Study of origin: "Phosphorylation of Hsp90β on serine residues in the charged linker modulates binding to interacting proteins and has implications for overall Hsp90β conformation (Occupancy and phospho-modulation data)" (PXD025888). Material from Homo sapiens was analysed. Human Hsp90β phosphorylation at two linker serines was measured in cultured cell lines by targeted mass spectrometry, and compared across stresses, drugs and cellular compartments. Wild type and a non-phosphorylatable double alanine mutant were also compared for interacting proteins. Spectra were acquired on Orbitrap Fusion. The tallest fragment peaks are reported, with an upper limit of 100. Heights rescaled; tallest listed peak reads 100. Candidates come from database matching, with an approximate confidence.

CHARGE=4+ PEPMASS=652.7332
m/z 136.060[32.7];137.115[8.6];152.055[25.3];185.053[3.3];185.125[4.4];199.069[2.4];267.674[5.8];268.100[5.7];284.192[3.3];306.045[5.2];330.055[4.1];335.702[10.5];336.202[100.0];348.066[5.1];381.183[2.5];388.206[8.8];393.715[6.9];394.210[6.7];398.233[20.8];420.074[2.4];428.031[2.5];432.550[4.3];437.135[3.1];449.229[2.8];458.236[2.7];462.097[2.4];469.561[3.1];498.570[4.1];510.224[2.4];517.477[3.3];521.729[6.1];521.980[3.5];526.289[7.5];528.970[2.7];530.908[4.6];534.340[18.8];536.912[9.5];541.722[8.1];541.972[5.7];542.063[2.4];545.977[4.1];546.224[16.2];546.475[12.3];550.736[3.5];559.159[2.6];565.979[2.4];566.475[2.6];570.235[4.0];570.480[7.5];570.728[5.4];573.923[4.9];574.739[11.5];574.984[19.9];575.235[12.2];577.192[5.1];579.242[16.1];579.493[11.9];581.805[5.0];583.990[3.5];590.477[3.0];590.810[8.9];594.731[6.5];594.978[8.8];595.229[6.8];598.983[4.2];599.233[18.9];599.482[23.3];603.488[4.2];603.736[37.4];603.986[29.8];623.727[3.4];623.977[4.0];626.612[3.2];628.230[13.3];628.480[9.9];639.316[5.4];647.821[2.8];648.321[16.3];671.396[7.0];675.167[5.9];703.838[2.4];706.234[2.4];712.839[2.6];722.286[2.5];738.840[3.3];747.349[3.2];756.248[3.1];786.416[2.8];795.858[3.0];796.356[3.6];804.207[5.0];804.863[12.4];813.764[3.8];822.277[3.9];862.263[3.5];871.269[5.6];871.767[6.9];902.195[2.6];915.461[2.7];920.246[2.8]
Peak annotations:
185.125 → y1
284.192 → y2
398.233 → y3
534.340 → y4
267.674 → y4^2+
671.396 → y5
336.202 → y5^2+
786.416 → y6
393.715 → y6^2+
915.461 → y7
458.236 → y7^2+
526.289 → y8^2+
590.810 → y9^2+
394.210 → y9^3+
648.321 → y10^2+
432.550 → y10^3+
712.839 → y11^2+
623.977 → y19^4+
449.229 → y7-H2O^2+
581.805 → y9-H2O^2+
639.316 → y10-H2O^2+
703.838 → y11-H2O^2+
747.349 → y12-H3PO4^2+
804.863 → y13-H3PO4^2+
437.135 → b4-H3PO4
675.167 → b6-H3PO4
804.207 → b7-H3PO4
628.230 → p-H3PO4^4+
381.183 → internal-DEK[Label:13C(6)15N(2)]
510.224 → internal-EDEK[Label:13C(6)15N(2)]
628.480 → p-H3PO4^4+ isotope
Leading candidate: DDS[Phospho]HS[Phospho]AEDS[Phospho]EDEK[Label:13C(6)15N(2)]EDHK[Label:13C(6)15N(2)]NVR[Label:13C(6)15N(4)]
Conf.: 99%
Modifications: phosphorylation on S3, phosphorylation on S5, phosphorylation on S9, a heavy SILAC label on K13, a heavy SILAC label on K17 and a heavy SILAC label on R20
Chemical formula: C73[13C]18H143N22[15N]8O52P3
Error: -0.4 ppm
Intensity explained: 37%
Backbone bonds with an ion: 12 of 19
Protein: Nuclear ubiquitous casein and cyclin-dependent kinase substrate 1 (NUCKS1, Q9H1E3)
Location: 71-90